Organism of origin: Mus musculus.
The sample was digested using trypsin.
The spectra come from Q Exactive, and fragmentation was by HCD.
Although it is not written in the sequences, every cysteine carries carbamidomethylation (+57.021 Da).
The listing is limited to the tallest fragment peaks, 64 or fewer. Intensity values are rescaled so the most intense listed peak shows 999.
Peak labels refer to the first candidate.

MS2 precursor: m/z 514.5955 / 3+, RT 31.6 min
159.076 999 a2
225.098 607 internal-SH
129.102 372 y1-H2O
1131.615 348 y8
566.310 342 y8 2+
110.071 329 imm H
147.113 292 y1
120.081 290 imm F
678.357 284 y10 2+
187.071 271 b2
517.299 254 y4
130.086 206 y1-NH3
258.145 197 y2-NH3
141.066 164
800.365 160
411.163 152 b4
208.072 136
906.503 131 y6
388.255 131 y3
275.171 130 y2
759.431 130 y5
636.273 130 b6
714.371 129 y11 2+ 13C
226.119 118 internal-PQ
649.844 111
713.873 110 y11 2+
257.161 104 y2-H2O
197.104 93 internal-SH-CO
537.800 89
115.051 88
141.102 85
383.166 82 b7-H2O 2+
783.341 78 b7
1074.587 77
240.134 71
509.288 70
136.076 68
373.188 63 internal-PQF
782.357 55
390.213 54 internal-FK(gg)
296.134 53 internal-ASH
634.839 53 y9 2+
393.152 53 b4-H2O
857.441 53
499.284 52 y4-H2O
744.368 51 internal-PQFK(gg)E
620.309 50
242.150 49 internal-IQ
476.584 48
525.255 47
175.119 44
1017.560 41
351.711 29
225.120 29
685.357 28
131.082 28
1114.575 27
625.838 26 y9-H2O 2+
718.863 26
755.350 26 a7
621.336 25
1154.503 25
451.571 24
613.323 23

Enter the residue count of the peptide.
A total of 12 residues.

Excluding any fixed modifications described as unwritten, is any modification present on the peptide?
Yes. What should be reported: a diglycine remnant of ubiquitin on K8.

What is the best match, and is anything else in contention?
DASHPQFK(gg)EIQK [99%]

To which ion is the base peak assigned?
m/z 159.076 is due to a2, that is, the first 2 residues (DA), charge 1+, minus CO.

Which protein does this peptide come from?
Isochorismatase domain-containing protein 2A (Isoc2a, P85094), residues 171 to 182.